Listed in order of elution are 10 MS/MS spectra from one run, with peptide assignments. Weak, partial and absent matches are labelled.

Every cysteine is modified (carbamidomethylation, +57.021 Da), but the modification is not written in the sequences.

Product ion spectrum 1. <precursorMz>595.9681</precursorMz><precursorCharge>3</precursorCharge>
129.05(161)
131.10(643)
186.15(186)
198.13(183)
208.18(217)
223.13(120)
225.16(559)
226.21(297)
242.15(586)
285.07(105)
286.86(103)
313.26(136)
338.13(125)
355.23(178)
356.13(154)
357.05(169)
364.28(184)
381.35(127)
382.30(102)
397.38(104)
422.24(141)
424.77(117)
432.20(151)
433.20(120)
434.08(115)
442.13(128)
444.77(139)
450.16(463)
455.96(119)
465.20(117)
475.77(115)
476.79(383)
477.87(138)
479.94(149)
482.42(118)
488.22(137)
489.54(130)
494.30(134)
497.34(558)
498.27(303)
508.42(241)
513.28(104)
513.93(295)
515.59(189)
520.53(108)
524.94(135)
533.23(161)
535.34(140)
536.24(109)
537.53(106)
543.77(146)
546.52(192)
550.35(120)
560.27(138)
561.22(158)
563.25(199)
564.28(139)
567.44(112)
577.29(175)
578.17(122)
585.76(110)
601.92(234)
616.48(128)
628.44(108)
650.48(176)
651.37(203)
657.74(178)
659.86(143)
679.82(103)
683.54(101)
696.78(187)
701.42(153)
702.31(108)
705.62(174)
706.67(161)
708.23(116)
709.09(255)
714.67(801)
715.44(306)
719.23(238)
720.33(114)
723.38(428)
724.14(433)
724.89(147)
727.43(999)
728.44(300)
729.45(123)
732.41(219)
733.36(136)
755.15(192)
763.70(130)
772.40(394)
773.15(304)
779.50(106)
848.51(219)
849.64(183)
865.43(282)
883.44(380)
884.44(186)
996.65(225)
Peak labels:
  727.43 y6
  242.15 b2
  724.14 y12(2+)
  772.40 y13(2+)
  728.44 y6 iso1
  563.25 parent-98(3+)
  533.23 y4
  659.86 y11(2+)
  616.48 y10(2+)
Proposed sequence: IQPQSHISS(ph)PPRTEK with an M+1 precursor
Probability: 90%
Alternatives: IQPQSHIS(ph)SPPRTEK with an M+1 precursor (5%)
The fragments leave the site open.
Chemical formula: C73H122N23O27P | Intensity explained: 16% | Residues whose order the peaks leave open: I1-Q2, H6-S9, R12-K15

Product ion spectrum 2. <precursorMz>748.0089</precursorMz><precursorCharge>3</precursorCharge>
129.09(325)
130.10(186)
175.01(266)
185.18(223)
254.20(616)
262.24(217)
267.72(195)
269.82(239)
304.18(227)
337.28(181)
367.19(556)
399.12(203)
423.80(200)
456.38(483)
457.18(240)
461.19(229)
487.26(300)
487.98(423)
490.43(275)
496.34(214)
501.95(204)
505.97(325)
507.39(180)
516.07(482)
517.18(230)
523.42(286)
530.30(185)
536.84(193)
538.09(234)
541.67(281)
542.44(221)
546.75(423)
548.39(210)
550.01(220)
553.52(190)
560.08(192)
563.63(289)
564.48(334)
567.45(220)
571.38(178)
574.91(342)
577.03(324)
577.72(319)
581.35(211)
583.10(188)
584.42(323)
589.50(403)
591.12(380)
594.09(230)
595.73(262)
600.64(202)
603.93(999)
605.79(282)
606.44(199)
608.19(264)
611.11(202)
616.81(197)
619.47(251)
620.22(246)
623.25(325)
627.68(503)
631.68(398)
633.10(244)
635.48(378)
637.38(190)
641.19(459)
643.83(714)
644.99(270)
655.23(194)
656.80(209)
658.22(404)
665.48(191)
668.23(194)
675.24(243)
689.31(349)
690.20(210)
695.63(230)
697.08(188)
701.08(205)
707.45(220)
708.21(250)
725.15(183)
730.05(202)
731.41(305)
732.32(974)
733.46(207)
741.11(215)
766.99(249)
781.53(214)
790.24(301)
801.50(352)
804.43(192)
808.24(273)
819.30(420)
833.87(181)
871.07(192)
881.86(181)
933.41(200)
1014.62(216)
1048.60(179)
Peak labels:
  732.32 y8
  254.20 b2
  819.30 y9 or b7
  635.48 y7
  129.09 a1
  605.79 b14-98(2+)
  175.01 y1
  608.19 b6-98
  461.19 y5
  548.39 y6
  733.46 y8 iso1
  933.41 y10
  668.23 y16(2+)
Proposed sequence: RPTS(ph)PSISGSGSGGNSPSSSAGAR with an M+1 precursor
Probability: 50%
Alternatives: RPT(ph)SPSISGSGSGGNSPSSSAGAR with an M+1 precursor (15%); RPTSPS(ph)ISGSGSGGNSPSSSAGAR with an M+1 precursor (15%)
The fragments leave the site open.

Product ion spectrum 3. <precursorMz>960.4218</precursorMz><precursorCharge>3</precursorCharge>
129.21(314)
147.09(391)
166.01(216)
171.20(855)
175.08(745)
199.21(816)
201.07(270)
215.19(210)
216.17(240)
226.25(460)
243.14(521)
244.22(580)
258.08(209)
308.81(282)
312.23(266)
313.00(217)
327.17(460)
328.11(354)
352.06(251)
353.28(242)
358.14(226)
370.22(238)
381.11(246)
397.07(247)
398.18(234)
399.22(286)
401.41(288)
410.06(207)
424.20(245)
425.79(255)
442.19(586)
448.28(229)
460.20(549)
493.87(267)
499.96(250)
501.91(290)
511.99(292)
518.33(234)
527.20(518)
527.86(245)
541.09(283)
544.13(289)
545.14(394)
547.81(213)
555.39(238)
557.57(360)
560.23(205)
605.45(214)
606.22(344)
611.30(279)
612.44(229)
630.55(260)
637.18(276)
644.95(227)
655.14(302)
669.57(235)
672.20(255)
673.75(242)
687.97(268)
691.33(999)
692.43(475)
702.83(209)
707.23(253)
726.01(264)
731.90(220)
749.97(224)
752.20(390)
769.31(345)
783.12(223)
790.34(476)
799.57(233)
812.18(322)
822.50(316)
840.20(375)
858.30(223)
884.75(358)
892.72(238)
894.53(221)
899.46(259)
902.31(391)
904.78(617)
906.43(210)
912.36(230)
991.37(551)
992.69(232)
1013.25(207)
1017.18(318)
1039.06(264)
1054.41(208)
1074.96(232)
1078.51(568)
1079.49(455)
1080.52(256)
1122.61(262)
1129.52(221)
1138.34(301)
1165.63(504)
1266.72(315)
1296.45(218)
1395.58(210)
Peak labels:
  691.33 y6
  175.08 y1
  442.19 b4-18
  244.22 b2
  1078.51 y10
  991.37 y9
  460.20 b4
  1165.63 y11
  790.34 y7
  692.43 y6 iso1
  327.17 b3-18
  1079.49 y10 iso1
  769.31 y15(2+)
  1266.72 y12
  1138.34 b22(2+)
  707.23 b13(2+)
  216.17 a2
  1395.58 y13
Proposed sequence: ENTDLPADNEQNAAETSSSNVSGNEER with an M+1 precursor
Probability: 90%
Chemical formula: C111H176N36O54 | Intensity explained: 27% | Residues whose order the peaks leave open: E1-N2, T3-D4, L5-N12, S19-N20, G23-E26

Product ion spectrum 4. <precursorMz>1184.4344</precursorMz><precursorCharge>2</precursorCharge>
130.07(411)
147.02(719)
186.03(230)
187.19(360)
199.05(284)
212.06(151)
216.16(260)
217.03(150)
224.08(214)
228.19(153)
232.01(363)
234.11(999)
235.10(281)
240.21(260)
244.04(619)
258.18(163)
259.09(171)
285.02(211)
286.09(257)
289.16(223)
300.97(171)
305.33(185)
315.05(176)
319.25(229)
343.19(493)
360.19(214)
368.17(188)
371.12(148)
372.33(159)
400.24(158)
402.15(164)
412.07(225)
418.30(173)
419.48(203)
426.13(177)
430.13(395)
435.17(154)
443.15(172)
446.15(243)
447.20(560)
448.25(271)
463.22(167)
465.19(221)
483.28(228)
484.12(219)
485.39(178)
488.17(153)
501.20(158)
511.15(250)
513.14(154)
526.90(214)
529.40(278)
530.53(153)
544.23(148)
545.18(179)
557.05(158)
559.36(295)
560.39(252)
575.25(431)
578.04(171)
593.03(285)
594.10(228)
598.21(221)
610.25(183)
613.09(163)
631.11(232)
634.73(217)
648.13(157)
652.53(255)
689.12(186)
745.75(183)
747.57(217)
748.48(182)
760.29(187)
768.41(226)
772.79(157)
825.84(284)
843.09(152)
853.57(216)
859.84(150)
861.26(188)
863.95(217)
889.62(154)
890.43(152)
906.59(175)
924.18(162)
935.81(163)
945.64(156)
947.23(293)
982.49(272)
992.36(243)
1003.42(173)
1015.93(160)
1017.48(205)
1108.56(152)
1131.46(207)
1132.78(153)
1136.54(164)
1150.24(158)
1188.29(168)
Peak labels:
  234.11 y2
  147.02 y1
  575.25 y5-18 or b11-98(2+)
  130.07 y1-17
  593.03 y5
  992.36 y10
  446.15 b5-17
  186.03 b3
  465.19 y4
  578.04 b6
  463.22 b5
  435.17 a5
  843.09 b8-17
Proposed sequence: GGANYDS(ph)DEEEQGGEGVQCASQ with an M+1 precursor
Probability: 70%
Alternatives: GGANY(ph)DSDEEEQGGEGVQCASQ with an M+1 precursor (10%)
The fragments leave the site open.

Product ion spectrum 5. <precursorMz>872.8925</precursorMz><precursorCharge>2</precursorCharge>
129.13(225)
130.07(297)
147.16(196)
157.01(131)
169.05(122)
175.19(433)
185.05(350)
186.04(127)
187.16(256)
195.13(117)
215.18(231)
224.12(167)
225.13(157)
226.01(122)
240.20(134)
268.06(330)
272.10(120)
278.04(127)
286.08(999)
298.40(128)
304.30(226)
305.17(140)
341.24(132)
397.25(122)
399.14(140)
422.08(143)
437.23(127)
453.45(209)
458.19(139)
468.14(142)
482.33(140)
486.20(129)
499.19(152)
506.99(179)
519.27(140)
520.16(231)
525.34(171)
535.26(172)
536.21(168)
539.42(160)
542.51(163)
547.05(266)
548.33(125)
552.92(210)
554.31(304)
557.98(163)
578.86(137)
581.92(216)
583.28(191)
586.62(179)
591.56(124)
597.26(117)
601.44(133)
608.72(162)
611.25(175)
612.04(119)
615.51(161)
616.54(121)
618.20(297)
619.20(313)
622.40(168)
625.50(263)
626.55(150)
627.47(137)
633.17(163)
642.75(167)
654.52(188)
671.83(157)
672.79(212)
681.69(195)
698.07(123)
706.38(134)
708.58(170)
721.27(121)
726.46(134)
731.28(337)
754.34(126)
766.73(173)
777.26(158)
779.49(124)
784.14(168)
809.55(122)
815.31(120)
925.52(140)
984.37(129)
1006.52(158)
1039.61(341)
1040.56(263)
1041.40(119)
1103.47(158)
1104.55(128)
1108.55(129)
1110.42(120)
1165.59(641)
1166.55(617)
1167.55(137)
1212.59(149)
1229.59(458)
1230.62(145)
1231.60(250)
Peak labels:
  286.08 b3-18
  1229.59 y11-98
  175.19 y1 or a2
  185.05 b2-18
  731.28 y6
  618.20 y5
  547.05 y4
  304.30 y2 or b3
  1103.47 y9
  1006.52 y8
  1230.62 y11-98 iso1
  399.14 b4-18
  157.01 y1-18
  1108.55 b10-18
  1104.55 y9 iso1
Proposed sequence: TTTIGS(ph)PQM(ox)LANEER with an M+1 precursor
Probability: 55%
Alternatives: T(ph)TTIGSPQM(ox)LANEER with an M+1 precursor (15%); TT(ph)TIGSPQM(ox)LANEER with an M+1 precursor (10%); TTT(ph)IGSPQM(ox)LANEER with an M+1 precursor (5%)
The fragments leave the site open.

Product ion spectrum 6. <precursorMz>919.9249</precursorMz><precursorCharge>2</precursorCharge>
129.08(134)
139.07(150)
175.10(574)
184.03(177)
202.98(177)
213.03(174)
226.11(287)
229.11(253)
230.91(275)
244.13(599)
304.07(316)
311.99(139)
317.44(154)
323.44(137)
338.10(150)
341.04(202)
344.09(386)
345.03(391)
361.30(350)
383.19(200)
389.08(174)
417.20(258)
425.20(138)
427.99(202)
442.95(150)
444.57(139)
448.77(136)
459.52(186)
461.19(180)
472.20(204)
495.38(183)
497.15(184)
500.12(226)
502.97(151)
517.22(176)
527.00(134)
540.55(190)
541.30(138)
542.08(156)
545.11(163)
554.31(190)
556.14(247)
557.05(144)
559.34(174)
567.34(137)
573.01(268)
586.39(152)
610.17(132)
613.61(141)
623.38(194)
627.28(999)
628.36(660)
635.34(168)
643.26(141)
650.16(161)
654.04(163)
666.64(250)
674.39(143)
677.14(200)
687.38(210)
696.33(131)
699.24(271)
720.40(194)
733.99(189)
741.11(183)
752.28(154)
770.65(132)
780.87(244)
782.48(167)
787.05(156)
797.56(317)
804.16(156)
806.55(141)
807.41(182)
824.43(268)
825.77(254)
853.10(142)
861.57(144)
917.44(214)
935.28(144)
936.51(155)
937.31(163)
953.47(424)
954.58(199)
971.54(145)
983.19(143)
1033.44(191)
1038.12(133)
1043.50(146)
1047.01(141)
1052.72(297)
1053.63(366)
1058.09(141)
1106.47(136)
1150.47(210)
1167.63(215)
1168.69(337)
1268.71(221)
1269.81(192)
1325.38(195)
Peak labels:
  627.28 y5
  175.10 y1
  953.47 y8-98
  344.09 b3
  304.07 y2
  824.43 y7-98
  417.20 y3
  229.11 b2
  556.14 b5-17
  1167.63 y10-98
  1150.47 y9
  472.20 b4
  954.58 y8-98 iso1
  1033.44 y8-18
  696.33 y6-98
Proposed sequence: LDDQTDVEQS(ph)PLLER with an M+1 precursor
Probability: 99%
Chemical formula: C73H121N20O33P | Intensity explained: 23% | Residues whose order the peaks leave open: L1-D2, T5-D6, V7-S10, P11-L12

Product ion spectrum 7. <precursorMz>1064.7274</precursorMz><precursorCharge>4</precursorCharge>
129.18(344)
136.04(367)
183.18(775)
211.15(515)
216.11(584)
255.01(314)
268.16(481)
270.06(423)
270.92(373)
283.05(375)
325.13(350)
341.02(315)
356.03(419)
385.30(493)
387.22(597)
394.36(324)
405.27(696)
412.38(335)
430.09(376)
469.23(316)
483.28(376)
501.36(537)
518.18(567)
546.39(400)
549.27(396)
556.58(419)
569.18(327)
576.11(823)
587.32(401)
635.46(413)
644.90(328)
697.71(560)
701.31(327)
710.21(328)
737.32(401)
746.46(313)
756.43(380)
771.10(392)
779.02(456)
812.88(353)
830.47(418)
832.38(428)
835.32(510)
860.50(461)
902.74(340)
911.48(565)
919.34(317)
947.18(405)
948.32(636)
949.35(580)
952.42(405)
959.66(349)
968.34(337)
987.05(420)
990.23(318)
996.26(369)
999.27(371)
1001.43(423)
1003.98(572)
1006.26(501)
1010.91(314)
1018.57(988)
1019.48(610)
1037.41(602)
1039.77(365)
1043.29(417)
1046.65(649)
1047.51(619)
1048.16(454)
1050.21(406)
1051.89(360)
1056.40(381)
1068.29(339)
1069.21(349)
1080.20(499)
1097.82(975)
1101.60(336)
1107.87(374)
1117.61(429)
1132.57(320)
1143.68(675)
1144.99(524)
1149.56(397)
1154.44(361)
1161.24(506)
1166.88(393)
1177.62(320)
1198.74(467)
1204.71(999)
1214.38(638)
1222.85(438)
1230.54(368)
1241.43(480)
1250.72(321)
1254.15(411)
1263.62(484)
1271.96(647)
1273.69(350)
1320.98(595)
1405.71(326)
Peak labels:
  1204.71 y11
  1018.57 y9
  405.27 y3
  1019.48 y9 iso1
  1320.98 b24(2+) or y25(2+)
  518.18 y4
  385.30 b3
  1263.62 y24(2+)
  860.50 y7
  1048.16 b18(2+)
  1117.61 y10
  1405.71 y13
  746.46 y6
Proposed sequence: IRDS(ph)DS(ph)VLPNANTADHNNTNSGGEPINSSVASNDIIEEK with an M+1 precursor
Probability: 85%
Chemical formula: C166H270N52O75P2 | Intensity explained: 16% | Residues whose order the peaks leave open: I1-D3, S4-D15, H16-N18, T19-I26, N27-S28, A31-S32, D34-I35, E37-K39

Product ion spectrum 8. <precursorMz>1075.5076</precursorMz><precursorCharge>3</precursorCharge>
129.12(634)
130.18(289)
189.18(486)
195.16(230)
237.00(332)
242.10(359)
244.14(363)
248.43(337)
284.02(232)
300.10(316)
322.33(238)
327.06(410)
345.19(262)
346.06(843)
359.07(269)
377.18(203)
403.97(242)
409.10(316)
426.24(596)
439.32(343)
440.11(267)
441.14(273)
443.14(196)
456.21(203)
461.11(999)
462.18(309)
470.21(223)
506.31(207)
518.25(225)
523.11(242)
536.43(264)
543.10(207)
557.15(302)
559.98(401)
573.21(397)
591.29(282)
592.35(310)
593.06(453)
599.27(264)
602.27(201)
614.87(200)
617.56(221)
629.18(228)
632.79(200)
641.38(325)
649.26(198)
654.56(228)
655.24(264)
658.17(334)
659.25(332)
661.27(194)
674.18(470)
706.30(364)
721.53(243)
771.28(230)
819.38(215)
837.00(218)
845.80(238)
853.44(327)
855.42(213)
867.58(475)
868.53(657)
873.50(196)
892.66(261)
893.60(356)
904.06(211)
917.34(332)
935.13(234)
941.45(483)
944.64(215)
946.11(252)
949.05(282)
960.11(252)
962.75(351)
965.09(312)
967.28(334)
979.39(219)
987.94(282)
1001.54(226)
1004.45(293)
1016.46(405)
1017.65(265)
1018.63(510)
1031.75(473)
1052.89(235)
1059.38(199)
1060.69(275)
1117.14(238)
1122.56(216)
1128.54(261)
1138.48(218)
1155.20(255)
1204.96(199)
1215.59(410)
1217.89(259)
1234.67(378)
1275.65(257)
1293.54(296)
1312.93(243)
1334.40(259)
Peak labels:
  461.11 b4-98
  346.06 b3-98
  129.12 y1-18
  189.18 y3(2+)
  674.18 b6-98 or b17-98(3+)
  593.06 y5
  706.30 y6
  893.60 y15(2+)
  658.17 b5
  853.44 b15-98(2+)
  462.18 b4-98 iso1
  1293.54 y11
  359.07 y3-18
  979.39 y9
  506.31 y4
  377.18 y3
  1059.38 b17(2+)
Proposed sequence: S(ph)FEDVNETVIKPHVQQWQSGELSEETK
Probability: 90%
Chemical formula: C137H211N36O52P | Precursor error: +9.3 ppm | Intensity explained: 23% | Residues whose order the peaks leave open: S1-V5, N6-P12, H13-Q16, S19-E21, E25-K27

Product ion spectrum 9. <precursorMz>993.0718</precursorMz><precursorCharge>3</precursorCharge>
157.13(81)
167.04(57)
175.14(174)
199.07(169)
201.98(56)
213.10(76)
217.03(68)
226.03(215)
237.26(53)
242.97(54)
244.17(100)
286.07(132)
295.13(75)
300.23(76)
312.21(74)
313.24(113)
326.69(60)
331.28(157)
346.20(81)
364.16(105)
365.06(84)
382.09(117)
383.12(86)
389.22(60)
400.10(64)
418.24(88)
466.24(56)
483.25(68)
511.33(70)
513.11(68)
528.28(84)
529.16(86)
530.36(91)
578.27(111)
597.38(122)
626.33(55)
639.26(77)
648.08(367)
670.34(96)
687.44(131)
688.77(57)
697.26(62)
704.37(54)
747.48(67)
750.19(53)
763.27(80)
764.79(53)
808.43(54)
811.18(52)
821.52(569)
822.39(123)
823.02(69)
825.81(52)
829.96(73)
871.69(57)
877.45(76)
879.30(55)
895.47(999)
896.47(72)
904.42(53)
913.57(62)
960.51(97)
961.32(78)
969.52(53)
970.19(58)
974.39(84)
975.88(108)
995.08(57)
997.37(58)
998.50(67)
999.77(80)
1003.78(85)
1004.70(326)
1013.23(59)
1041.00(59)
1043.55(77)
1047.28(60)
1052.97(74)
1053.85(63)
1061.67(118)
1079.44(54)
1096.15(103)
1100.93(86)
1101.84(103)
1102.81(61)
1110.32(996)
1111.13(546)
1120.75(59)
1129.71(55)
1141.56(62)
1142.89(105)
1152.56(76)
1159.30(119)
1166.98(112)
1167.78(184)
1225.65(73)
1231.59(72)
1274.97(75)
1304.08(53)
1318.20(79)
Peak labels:
  1110.32 y17(2+) or y18-98(2+)
  821.52 y13-98(2+)
  648.08 y10(2+)
  226.03 b2-18
  175.14 y1
  331.28 y2 or b3
  687.44 y5
  1159.30 y18(2+)
  1061.67 y17-98(2+) or y8-17
  313.24 y2-18 or b3-18
  244.17 b2
  670.34 y5-17
  530.36 b5-17
  418.24 b4
  529.16 b5-18
  974.39 b17-98(2+)
  1318.20 y22-98(2+)
  1052.97 y16(2+)
  913.57 y7-18
Proposed sequence: ENSSELPDSYDYS(ph)DSEFEDNLERR with an M+1 precursor
Probability: 70%
Alternatives: ENSSELPDS(ph)YDYSDSEFEDNLERR with an M+1 precursor (15%); ENSSELPDSYDYSDS(ph)EFEDNLERR with an M+1 precursor (10%)
The fragments leave the site open.

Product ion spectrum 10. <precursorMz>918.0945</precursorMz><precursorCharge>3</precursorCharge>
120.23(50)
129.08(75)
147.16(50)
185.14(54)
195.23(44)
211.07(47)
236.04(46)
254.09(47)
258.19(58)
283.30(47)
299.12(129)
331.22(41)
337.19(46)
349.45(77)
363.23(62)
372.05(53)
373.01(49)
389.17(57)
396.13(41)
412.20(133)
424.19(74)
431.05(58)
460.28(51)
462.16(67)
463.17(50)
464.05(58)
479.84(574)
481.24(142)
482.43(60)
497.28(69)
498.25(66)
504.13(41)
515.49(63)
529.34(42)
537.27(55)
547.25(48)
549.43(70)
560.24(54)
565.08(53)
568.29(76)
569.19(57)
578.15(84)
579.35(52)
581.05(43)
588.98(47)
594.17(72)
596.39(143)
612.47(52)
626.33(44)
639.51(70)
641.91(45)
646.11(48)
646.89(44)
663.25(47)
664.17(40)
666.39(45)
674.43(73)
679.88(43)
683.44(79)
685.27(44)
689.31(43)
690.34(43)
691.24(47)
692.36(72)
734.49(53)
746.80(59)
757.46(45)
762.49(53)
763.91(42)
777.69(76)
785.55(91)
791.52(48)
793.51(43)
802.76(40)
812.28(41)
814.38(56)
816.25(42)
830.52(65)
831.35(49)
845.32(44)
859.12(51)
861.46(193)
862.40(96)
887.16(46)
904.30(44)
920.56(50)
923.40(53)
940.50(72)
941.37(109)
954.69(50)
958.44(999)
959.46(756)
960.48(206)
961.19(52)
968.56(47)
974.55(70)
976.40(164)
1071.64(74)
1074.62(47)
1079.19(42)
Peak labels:
  958.44 y9
  959.46 y9 iso1
  479.84 y9(2+)
  861.46 y8
  976.40 b9-98
  412.20 b4-18
  299.12 b3-18
  941.37 y9-17
  862.40 y8 iso1
  1071.64 y10
  549.43 y5
  363.23 y3
  120.23 immonium F
  147.16 y1
Proposed sequence: TQSISFDNT(ph)PSSTSFIPPTNSVSEK with an M+1 precursor
Probability: 35%
Alternatives: T(ph)QSISFDNTPSSTSFIPPTNSVSEK with an M+1 precursor (15%); TQSISFDNTPSSTS(ph)FIPPTNSVSEK with an M+1 precursor (10%); TQSISFDNTPSS(ph)TSFIPPTNSVSEK with an M+1 precursor (10%)
The fragments leave the site open.

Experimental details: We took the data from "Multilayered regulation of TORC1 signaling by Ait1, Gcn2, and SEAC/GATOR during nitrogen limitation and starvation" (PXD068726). Taxon: Saccharomyces cerevisiae. Proteins reduced/alkylated (TCEP, iodoacetamide), digested with LysC then trypsin, C18 desalted, phosphopeptides enriched with Ti(IV)-IMAC (flow-through kept for total protein); label-free LC-MS/MS on Orbitrap Fusion Lumos. The digestion used trypsin. Spectrometer: Orbitrap Fusion Lumos. The fragment scans are low resolution (about ±0.5 m/z).